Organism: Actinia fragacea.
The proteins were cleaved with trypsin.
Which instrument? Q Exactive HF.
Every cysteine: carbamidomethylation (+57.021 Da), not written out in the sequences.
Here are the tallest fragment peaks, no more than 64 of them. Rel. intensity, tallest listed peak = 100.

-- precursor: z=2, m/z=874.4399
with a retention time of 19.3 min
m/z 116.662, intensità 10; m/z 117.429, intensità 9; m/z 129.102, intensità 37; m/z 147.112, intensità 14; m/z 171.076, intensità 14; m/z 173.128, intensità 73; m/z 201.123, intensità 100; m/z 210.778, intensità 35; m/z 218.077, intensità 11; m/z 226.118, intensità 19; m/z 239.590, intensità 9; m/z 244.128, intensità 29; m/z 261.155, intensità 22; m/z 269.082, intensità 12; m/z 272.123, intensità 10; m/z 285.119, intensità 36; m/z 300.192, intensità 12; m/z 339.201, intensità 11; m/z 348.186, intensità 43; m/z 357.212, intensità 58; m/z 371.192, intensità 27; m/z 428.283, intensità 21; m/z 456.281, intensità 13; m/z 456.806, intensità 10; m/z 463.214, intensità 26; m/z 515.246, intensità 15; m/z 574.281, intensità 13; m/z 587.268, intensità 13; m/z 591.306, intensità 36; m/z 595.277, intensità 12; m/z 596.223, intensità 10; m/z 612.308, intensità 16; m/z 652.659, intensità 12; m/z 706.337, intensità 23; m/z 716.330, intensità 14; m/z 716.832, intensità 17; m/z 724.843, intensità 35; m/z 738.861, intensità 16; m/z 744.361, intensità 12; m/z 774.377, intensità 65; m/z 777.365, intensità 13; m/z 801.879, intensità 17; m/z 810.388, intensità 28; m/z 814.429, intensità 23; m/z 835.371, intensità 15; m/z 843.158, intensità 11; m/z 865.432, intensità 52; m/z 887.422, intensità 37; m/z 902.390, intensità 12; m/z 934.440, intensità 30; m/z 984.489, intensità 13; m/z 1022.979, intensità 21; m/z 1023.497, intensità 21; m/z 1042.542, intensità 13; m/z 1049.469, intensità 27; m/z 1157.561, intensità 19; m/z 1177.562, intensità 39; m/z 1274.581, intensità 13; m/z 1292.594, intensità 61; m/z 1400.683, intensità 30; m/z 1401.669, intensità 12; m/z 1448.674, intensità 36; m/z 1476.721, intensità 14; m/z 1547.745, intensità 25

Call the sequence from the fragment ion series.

The 2+ precursor ion, m/z 874.4399, has neutral mass 1746.865 Da.

y series, C-terminal residue first, counted from water plus a proton (19.018):
y1 147.112: +128.094 = K
y2 261.155: +114.043 = N
y3 348.186: +87.031 = S
y4 463.214: +115.028 = D
y5 591.306: +128.092 = K
y6 706.337: +115.031 = D
y7 835.371: +129.034 = E
y8 934.440: +99.069 = V
y9 1049.469: +115.029 = D
y10 1177.562: +128.093 = K
y11 1292.594: +115.032 = D
y13 1448.674: +156.080 = perhaps G + V (order unknown)
y14 1547.745: +99.071 = V
From: last y ion; to: whole peptide (MH+); difference: 200.13 = perhaps L/I + S, or T + V (order unknown)

b ions read from the N-terminal end; the starting point is a proton (1.007):
b2 201.123: +200.116 = perhaps L/I + S, or T + V (order unknown)
b3 300.192: +99.069 = V
b4 357.212: +57.020 = G
b5 456.281: +99.069 = V
b ion 814.429: +358.148 = a stretch of undetermined residues
b ion 1042.542: +228.113 = perhaps D + L/I, or E + V, or M + P (order unknown)
b ion 1157.561: +115.019 = D
b ion 1400.683: +243.122 = perhaps D + K, or R + S (order unknown)
Going from the last b ion to the whole peptide (MH+ minus water): 329.18 = a stretch of undetermined residues

These singly charged ions give only part of the sequence: (200.116 Da)VGVDKDVEDKDSNK.

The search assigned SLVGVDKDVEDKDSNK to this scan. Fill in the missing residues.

The gap of 200.116 is SL, calculated 200.116.
Whole peptide: calculated 1746.864 Da, measured 1746.865.

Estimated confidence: 99%
Fragment ions: 129.10 (y1-H2O), 147.11 (y1), 173.13 (a2), 201.12 (b2), 244.13 (y2-NH3), 261.16 (y2), 272.12 (int(GVD)), 300.19 (b3), 339.20 (b4-H2O), 348.19 (y3), 357.21 (b4), 371.19 (int(VGVD)), 428.28 (a5), 456.28 (b5), 463.21 (y4), 574.28 (y5-NH3), 591.31 (y5), 706.34 (y6), 716.33 (y13-NH3(2+)), 716.83 (y13-NH3(2+)+i), 724.84 (y13(2+)), 744.36 (b14(2+)), 774.38 (y14(2+)), 814.43 (b8), 835.37 (y7), 865.43 (precursor-H2O(2+)), 934.44 (y8), 1042.54 (b10), 1049.47 (y9), 1157.56 (b11), 1177.56 (y10), 1274.58 (y11-H2O), 1292.59 (y11), 1400.68 (b13), 1448.67 (y13), 1547.75 (y14)